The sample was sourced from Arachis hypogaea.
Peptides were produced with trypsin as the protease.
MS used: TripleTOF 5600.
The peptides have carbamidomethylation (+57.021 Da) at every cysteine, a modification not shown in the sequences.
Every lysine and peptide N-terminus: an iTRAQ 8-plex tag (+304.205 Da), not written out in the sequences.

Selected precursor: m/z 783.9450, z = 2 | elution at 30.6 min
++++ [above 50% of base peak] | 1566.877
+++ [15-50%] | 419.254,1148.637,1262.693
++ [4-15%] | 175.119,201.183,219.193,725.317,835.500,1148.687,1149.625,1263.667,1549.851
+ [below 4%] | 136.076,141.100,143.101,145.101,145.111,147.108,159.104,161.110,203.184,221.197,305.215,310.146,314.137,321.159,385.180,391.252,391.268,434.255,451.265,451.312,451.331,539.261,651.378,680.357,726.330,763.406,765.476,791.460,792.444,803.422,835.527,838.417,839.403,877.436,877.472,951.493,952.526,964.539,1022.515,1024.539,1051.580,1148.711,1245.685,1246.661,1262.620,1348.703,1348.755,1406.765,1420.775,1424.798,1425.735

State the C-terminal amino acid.
R (arginine).

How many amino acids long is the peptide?
A total of 11 residues.

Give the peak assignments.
[(136.08, "immonium Y"), (175.12, "y1"), (314.14, "internal PSE"), (321.16, "y2-NH3"), (391.27, "a1"), (419.25, "b1"), (451.27, "y3"), (651.38, "y5"), (803.42, "b5"), (835.50, "y7"), (964.54, "y8"), (1051.58, "y9"), (1148.64, "y10"), (1566.88, "precursor")]

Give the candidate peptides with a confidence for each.
1. NPSEAISILYR: 99%